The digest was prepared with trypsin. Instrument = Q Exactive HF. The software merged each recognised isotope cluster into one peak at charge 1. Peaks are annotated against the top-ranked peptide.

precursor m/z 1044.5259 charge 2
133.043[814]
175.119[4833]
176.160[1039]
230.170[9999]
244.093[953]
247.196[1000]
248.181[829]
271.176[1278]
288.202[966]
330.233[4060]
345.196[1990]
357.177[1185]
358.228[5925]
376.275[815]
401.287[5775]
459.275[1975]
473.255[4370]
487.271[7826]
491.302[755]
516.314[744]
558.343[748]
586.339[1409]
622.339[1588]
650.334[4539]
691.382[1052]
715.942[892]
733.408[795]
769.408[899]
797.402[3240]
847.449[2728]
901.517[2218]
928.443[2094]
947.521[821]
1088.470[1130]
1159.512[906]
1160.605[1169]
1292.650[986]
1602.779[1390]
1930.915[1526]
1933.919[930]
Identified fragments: whole tag (230.170) | b2 (487.271) | b1 (358.228) | y3 (401.287) | y1 (175.119) | b3 (650.334) | a1 (330.233) | b4 (797.402) | b5 (928.443) | a2 (459.275) | a3 (622.339) | y2-17 (271.176) | int(LQD) (357.177) | y10 (1160.605) | b6 (1088.470) | y2 (288.202) | int(QD) (244.093) | b7 (1159.512) | a4 (769.408) | immonium C(cam) (133.043) | y4 (516.314)
First choice: (tmt)-QEYFMC(cam)AATLQDIIR (prob. 99%)
Modified residues: a TMT 6/10/11-plex tag on the N-terminus and carbamidomethylation on C6 | Formula: C89[13C]4H147N22[15N]O27S2 | Mass error: -0.5 ppm | Bond coverage: 11 of 14 | Observed mass: 2087.037 Da